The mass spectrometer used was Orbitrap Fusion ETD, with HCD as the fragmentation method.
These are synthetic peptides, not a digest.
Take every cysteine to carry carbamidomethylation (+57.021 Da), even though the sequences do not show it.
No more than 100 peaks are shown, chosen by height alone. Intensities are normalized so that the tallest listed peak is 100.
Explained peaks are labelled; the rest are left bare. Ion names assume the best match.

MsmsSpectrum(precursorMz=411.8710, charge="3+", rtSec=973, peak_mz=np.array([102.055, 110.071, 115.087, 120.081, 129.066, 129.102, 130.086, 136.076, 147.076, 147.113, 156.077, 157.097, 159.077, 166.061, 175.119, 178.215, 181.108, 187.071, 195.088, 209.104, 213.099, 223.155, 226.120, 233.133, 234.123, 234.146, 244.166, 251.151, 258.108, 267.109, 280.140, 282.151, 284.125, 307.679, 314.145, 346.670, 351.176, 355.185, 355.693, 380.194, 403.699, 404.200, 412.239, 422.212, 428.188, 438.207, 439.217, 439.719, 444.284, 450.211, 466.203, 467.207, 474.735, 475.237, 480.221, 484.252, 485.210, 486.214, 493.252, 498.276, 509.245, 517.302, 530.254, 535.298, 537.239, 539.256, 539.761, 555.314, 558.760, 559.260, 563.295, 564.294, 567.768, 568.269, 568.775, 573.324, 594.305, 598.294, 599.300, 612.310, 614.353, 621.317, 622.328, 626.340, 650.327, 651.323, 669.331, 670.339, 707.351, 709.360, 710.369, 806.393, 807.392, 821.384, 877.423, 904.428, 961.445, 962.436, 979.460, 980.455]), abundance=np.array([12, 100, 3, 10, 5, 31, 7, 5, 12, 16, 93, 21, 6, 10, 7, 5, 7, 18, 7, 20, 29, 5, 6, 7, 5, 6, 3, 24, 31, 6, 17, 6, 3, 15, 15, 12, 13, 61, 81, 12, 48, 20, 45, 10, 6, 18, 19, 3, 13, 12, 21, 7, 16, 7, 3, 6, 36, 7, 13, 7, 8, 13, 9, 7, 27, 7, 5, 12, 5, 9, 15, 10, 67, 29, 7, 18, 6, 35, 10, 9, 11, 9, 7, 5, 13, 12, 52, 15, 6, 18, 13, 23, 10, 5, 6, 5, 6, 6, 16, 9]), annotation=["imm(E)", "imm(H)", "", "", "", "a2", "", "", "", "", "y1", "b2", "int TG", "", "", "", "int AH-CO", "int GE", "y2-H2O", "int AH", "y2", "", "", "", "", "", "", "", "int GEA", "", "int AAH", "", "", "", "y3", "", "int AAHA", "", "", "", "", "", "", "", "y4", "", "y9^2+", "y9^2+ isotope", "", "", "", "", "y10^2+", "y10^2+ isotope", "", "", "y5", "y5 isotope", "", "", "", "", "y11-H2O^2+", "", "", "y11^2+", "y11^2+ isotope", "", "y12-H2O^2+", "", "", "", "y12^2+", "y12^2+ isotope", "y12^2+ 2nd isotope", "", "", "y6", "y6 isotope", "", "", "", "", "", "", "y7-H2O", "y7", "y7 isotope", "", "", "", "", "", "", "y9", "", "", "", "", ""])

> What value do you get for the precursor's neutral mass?
By the relation M = (m/z − 1.00728) × 3, M is 1232.591 Da.

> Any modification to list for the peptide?
No.

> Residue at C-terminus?
H (histidine).

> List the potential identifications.
#1 VGEAAHALGNTGH, 0.99

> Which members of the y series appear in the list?
y1, y2, y3, y4, y5, y6, y7, y9, y10, y11 and y12.